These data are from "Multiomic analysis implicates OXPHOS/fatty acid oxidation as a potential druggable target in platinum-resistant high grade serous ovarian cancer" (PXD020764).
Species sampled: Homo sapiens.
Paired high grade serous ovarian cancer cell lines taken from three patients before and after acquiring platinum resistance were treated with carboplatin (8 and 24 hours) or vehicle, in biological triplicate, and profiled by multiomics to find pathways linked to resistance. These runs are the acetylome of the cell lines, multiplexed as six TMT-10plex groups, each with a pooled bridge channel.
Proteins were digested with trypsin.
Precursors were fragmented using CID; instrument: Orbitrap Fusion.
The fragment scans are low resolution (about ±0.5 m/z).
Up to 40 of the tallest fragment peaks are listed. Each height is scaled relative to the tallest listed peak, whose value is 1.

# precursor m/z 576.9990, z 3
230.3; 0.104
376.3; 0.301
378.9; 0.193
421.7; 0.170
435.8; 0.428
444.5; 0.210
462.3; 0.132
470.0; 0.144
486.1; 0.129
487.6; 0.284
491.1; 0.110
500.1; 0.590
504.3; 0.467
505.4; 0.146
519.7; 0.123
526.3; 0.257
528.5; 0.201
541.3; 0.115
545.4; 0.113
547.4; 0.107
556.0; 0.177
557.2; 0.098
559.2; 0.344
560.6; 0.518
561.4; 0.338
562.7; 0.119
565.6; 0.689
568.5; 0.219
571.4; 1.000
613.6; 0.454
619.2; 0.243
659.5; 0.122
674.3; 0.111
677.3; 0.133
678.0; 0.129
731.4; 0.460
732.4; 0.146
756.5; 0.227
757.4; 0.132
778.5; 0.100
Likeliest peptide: [TMT6plex]-EFLHNQGK[Acetyl]QK[TMT6plex]
Est. probability: 0.99
Elemental formula: C72[13C]8H127N19[15N]2O21
Calculated monoisotopic mass: 1727.9724 Da
Intensity explained: 56%
Bond coverage: 7 of 9
Source protein: Aminopeptidase B (RNPEP, Q9H4A4)
Location: 593-602
Taxon: Homo sapiens
Stretches of unproven order: E1-L3
Fragment assignments:
y1	376.3
y2	504.3
y3	674.3
y4	731.4
y6^2	487.6
y7^2	556.0
b3	619.2
b4	756.5
b4^2	378.9
b5^2	435.8
b6^2	500.1
b7^2	528.5
b8^2	613.6
b9^2	677.3
p-H2O^3	571.4
y2+i	505.4
y4+i	732.4
b4+i	757.4